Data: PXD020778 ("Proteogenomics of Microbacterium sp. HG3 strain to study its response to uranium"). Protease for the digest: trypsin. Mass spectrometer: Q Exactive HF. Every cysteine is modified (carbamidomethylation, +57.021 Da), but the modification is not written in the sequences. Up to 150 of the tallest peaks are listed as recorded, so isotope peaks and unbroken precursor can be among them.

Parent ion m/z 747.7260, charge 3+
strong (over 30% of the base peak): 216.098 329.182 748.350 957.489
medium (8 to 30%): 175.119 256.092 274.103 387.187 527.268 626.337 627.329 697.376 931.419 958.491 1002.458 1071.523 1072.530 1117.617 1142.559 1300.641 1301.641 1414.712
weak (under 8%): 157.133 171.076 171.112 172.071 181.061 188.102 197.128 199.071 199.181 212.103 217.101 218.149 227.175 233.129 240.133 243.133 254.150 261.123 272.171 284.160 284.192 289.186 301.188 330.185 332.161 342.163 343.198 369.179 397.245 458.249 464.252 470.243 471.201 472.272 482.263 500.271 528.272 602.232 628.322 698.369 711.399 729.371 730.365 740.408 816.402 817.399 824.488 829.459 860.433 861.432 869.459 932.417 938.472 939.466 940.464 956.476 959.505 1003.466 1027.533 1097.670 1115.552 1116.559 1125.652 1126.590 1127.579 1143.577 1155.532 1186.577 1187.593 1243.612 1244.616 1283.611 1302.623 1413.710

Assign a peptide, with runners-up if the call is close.
TNLLGSEILGTANPYAVGGTHR (confidence 99%)

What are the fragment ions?
216.10	b2
957.49	y9
329.18	b3
958.49	y9 isotope
527.27	y5
697.38	y7
1300.64	y13
626.34	y6
1301.64	y13 isotope
175.12	y1
1071.52	y10
387.19	internal LGSE
1072.53	y10 isotope
1414.71	y14 isotope
274.10	internal GSE
1142.56	y11
256.09	internal GSE-H2O
698.37	y14-H2O++
860.43	y8
1413.71	y14
233.13	internal PY-CO
217.10	b2 isotope
528.27	y5 isotope
199.18	internal LL-CO
330.19	b3 isotope
1243.61	y12
261.12	internal PY
199.07	b2-NH3
482.26	b5-NH3
188.10	a2
470.24	y4
171.11	internal LG
227.18	internal LL
243.13	internal EI
332.16	internal PYA
301.19	a3
212.10	internal NP
861.43	y8 isotope
1244.62	y12 isotope
1283.61	y13-NH3
343.20	internal LGTA

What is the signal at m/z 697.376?
Peak m/z 697.376 -> y7: the last 7 residues (AVGGTHR), charge 1+.